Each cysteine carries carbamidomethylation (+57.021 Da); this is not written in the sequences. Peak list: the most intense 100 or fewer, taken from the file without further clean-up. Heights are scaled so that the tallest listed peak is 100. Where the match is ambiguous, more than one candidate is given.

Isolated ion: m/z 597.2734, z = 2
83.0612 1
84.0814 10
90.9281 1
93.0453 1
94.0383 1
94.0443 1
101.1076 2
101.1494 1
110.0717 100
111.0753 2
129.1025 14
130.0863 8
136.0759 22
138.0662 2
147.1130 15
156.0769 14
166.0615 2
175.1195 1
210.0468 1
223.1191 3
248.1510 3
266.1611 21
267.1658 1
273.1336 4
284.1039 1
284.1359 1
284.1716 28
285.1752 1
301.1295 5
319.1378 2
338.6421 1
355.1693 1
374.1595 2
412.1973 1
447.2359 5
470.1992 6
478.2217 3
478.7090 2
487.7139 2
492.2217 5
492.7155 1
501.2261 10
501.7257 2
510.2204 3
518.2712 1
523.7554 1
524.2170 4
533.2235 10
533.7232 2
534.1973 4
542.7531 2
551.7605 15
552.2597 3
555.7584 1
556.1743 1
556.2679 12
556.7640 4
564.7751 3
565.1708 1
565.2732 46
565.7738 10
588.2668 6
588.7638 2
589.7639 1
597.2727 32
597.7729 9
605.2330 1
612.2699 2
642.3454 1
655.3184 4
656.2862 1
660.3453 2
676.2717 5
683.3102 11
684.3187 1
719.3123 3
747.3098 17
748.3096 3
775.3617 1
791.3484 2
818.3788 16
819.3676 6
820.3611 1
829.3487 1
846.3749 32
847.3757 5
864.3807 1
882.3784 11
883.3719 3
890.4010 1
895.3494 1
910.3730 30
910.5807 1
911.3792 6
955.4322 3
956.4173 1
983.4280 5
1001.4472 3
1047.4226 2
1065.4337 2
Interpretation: M(+15.99)RDDAAAYHK
Confidence in the match: 99%
Other possibilities: n/a
Modified residues: oxidation on M1
Theoretical neutral mass: 1192.5295 Da
Mass error: +2.3 ppm
Explained intensity: 75%
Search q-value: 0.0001
From protein: Small ribosomal subunit protein eS6 (rps-6, Q9NEN6)
Measured neutral mass: 1192.532 Da
Stretches of unproven order: none
Annotated peaks:
H immonium	110.0717
parent-CH4SO++	565.2732
b8-CH4SO	846.3749
parent++	597.2727
b8	910.3730
y2	284.1716
Y immonium	136.0759
y2-H2O	266.1611
b7	747.3098
y1	147.1130
y1-H2O	129.1025
b7-CH4SO	683.3102
a8	882.3784
parent-CH4SO++ M+1	565.7738
K-NH3 immonium	84.0814
parent++ M+1	597.7729
y1-NH3	130.0863
parent-H2O++	588.2668
b8 M+1	911.3792
b4-CH4SO	470.1992
internal YH	301.1295
b8-CH4SO M+1	847.3757
y3	447.2359
b6	676.2717
b9-CH4SO	983.4280
b9++	524.2170
b4	534.1973
internal YH-CO	273.1336
a7	719.3123
b7 M+1	748.3096
y6	660.3453
H immonium M+1	111.0753
b6-CH4SO	612.2699
K immonium	101.1076
b7++	374.1595
b9	1047.4226
parent-H2O++ M+1	588.7638
b3-CH4SO	355.1693
y8	890.4010
y2 M+1	285.1752
b7-CH4SO M+1	684.3187
y4	518.2712
b5	605.2330
y2-H2O M+1	267.1658
b6++	338.6421
y9++	523.7554

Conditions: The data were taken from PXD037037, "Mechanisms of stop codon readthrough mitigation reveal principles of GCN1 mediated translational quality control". Species in the dataset: Caenorhabditis elegans and Homo sapiens. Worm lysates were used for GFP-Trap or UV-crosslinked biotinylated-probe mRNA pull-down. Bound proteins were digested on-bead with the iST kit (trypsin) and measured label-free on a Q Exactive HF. Proteolytic enzyme: trypsin. Tandem mass spectra were obtained on Q Exactive HF by means of HCD fragmentation.